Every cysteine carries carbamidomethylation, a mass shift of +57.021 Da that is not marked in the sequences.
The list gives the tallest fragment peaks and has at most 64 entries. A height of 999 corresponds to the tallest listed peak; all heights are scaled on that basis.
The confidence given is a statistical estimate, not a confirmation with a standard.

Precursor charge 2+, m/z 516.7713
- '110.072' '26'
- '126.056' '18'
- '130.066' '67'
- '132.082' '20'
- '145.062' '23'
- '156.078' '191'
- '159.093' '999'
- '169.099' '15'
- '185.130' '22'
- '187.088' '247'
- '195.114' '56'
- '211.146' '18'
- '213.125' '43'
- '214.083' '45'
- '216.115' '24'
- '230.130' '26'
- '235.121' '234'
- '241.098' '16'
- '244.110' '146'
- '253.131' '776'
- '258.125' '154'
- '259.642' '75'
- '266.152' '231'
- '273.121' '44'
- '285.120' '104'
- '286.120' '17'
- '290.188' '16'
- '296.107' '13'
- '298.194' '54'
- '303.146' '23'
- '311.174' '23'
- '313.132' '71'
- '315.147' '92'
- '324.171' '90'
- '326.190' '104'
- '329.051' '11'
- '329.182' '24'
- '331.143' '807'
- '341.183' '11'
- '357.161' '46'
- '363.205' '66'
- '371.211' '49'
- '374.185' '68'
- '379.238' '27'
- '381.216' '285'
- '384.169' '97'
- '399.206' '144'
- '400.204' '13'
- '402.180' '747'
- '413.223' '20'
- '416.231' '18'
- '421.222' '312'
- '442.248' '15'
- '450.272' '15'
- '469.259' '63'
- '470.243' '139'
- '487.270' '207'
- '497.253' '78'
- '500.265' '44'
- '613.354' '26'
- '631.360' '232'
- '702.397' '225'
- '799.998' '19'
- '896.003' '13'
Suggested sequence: SGWALPPAPH
ID confidence: confident, 99%
Not ruled out: n/a
Modified residues: none
Calculated mass: 1031.5189 Da
Error: +8.9 ppm
Intensity explained: 76%
Backbone bonds with an ion: 8 of 9
From protein: Neuropilin-1 (NRP1, O14786)
Protein positions: 469-478
Observed mass: 1031.528 Da
Residues whose order the peaks leave open: S1-G2
Peak labels: {"159.093": "Imm-W", "331.143": "b3+", "253.131": "y2+", "402.180": "b4+", "421.222": "y4+", "235.121": "y2-H2O+", "631.360": "y6+", "266.152": "int PPA", "702.397": "y7+", "156.078": "y1+", "258.125": "int WA", "244.110": "int GW", "384.169": "b4-H2O+", "315.147": "int GWA", "324.171": "y3+", "497.253": "b5-H2O+", "259.642": "y5++", "313.132": "b3-H2O+", "374.185": "a4+", "363.205": "int PPAP", "195.114": "int PP", "371.211": "int WAL", "379.238": "int ALPP", "110.072": "Imm-H", "230.130": "int WA-CO", "216.115": "int GW-CO", "145.062": "b2+", "303.146": "a3+", "185.130": "int AL", "211.146": "int LP", "169.099": "int PA"}

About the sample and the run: This one is from Homo sapiens. Tandem mass spectra were obtained by HCD.